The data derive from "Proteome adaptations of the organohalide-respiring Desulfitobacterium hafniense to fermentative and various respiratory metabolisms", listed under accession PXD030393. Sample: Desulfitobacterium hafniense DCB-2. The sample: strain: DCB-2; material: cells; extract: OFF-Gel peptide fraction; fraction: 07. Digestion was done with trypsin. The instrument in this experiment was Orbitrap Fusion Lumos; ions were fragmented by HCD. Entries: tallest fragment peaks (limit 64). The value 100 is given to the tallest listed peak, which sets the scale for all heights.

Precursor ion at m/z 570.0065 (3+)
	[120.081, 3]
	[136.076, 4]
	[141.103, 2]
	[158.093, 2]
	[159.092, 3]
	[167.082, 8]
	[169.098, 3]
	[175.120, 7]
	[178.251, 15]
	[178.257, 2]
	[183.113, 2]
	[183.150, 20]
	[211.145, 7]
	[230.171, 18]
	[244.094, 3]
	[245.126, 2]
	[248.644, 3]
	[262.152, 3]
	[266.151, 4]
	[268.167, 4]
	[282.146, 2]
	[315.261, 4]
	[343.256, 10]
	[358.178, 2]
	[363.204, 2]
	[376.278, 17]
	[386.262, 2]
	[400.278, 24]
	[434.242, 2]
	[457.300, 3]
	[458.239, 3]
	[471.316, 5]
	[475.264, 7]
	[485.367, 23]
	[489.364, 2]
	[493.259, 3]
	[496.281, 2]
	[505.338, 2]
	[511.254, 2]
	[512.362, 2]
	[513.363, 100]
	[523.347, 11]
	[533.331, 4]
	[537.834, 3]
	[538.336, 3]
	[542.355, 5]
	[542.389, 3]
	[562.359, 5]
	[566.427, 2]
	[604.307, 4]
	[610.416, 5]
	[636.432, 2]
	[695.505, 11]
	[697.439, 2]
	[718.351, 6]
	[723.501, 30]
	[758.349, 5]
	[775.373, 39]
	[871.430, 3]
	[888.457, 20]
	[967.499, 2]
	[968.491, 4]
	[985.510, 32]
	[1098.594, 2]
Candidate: (tmt)-LGIPLPLGNENVSR
Posterior probability: 99%
Also possible: nothing close
Mods: a TMT 6/10/11-plex tag on the N-terminus
Formula: C73[13C]4H131N20[15N]O22
Explained intensity: 76%
Bonds covered: 12 of 13
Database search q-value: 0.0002
Observed mass: 1706.998 Da
Assigned peaks: 513.363 is b3, 775.373 is y7, 985.510 is y9, 723.501 is b5, 400.278 is b2, 485.367 is a3, 888.457 is y8, 183.150 is int(IP-CO), 230.171 is intact tag, 695.505 is a5, 343.256 is b1, 175.120 is y1, 475.264 is y4, 211.145 is int(IP), 718.351 is y6, 610.416 is b4, 758.349 is y7-NH3, 604.307 is y5, 968.491 is y9-NH3, 268.167 is int(GIP), 315.261 is a1, 262.152 is y2, 244.094 is int(NE), 871.430 is y8-NH3, 493.259 is y9++, 458.239 is y4-NH3, 967.499 is y9-H2O, 158.093 is y1-NH3, 245.126 is y2-NH3, 1098.594 is y10, 511.254 is int(PLGNE)